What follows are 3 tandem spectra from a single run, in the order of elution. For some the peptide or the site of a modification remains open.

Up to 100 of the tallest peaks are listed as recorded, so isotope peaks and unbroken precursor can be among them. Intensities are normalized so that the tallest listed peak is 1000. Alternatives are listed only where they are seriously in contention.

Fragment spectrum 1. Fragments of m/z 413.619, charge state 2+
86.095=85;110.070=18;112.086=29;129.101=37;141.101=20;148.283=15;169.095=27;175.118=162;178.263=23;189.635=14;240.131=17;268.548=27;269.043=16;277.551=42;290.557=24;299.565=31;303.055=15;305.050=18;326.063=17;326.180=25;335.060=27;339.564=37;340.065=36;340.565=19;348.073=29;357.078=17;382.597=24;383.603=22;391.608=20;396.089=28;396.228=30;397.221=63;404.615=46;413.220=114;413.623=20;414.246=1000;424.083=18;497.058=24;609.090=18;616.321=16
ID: unknown

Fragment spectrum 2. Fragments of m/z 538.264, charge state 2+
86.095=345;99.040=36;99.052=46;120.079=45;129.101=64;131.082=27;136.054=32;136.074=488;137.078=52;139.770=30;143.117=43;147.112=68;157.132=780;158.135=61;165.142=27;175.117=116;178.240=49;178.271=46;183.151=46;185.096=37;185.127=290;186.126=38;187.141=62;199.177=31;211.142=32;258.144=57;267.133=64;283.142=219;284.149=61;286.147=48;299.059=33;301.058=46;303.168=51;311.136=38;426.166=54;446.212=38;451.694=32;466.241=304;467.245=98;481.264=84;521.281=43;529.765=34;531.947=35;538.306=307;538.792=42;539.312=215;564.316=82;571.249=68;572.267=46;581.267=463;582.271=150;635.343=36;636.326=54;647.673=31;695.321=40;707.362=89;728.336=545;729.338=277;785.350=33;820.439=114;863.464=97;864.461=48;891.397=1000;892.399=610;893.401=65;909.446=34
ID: not identified

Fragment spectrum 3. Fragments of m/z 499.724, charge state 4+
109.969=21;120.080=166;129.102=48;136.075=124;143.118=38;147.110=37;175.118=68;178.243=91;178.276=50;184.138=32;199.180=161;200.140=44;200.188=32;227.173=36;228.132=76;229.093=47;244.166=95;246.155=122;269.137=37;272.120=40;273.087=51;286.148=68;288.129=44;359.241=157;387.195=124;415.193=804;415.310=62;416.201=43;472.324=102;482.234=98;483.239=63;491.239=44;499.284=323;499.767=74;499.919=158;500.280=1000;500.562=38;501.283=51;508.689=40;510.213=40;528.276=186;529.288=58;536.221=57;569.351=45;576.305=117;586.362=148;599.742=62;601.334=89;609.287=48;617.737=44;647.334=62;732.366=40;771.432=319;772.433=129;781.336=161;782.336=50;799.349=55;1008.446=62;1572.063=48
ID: none found

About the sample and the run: Experimental condition: organism: Saccharomyces cerevisiae. The proteins had been digested by trypsin. Peptide fragmentation: HCD.